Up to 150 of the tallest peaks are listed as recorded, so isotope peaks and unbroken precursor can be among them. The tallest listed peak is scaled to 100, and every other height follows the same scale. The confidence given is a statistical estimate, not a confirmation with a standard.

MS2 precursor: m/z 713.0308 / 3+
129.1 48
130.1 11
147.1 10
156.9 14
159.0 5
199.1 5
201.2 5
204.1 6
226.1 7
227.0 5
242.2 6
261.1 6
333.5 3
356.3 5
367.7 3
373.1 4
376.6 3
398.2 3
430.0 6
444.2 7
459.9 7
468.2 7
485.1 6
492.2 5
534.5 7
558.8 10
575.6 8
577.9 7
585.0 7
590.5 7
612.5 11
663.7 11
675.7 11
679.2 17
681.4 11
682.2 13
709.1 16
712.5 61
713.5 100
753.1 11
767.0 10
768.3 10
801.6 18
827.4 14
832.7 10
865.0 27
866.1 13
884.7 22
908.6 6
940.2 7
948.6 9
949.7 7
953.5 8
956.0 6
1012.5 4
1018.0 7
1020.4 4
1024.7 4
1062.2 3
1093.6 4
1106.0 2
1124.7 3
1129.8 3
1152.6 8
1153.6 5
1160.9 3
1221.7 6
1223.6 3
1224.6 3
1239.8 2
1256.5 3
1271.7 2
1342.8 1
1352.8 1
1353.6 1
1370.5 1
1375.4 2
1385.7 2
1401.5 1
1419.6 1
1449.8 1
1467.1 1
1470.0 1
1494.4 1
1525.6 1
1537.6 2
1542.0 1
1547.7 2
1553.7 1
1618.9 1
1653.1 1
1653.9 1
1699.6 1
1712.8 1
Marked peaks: 147.1: y(1); 590.5: y(5); 1152.6: y(10); 1223.6: y(11); 612.5: y(11)++; 1352.8: y(12); 948.6: y(17)++; 1012.5: y(18)++; 675.7: y(18)+++; 242.2: b(2); 356.3: b(3); 485.1: b(4); 1256.5: b(12); 1547.7: b(14); 129.1: y(1)-H2O; 444.2: y(4)-H2O; 1449.8: y(13)-NH3; 468.2: b(4)-NH3; 768.3: b(7)-NH3; 1153.6: y(10) M+1; 1224.6: y(11) M+1
Candidate: LKNEGENEASLAQYKESVK, 0.99
PTMs: none; Formula: C91H149N25O34; Theoretical neutral mass: 2136.0699 Da; Precursor mass error: +0.3 ppm; Intensity explained: 22%; Residues the ladder does not order: G5-N7, S10-A12, Q13-Y14, K15-V18

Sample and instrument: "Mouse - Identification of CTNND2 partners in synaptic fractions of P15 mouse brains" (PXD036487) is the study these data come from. Material from Mus musculus was analysed. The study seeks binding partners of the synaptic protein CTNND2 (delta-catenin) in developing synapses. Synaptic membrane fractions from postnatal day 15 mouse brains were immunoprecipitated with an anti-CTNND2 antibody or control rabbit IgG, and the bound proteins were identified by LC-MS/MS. The sample: strain: Swiss; material: brain synaptic membrane fraction; time: postnatal day 15. Enzyme: trypsin. The spectra come from Orbitrap Fusion, and fragmentation was by HCD. Fragments were measured at unit resolution, so match them within 0.5 m/z.